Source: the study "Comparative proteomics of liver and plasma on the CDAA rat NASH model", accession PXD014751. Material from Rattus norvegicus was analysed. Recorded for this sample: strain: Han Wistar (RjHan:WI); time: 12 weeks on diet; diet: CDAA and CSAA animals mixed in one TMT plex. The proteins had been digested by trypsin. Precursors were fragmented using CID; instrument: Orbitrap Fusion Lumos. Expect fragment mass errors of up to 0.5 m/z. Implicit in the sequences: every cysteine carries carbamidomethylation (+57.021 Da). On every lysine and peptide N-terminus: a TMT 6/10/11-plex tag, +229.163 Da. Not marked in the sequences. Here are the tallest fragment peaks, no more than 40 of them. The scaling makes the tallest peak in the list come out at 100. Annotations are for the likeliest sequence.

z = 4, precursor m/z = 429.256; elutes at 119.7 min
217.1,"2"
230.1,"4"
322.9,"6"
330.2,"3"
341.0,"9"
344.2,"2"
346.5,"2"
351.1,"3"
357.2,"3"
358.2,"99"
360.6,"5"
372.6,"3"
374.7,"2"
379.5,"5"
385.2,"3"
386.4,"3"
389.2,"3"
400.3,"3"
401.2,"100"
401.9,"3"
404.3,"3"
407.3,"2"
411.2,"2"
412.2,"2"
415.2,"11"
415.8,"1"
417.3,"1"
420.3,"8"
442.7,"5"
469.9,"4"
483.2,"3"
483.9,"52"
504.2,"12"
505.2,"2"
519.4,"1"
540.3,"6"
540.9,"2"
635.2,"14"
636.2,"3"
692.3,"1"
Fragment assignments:
y3 +LTR 389.2
y4 +D 504.2
y5 +M 635.2
y6 2+ +I 374.7
b3 2+ +KLE 415.2
b4 2+ +H 483.9
y4 M+1 505.2
y5 M+1 636.2
Ranking: {"KLEHIMDLTR": 0.99}
PTMs: only the fixed ones; Formula: C70[13C]8H134N18[15N]2O20S; Monoisotopic mass: 1713.0013 Da; Explained intensity: 25%; Backbone bonds with an ion: 5 of 9; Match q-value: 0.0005; Neutral mass: 1712.995 Da; Specificity: one end was not made by the enzyme; Residues whose order the peaks leave open: K1-E3, L8-R10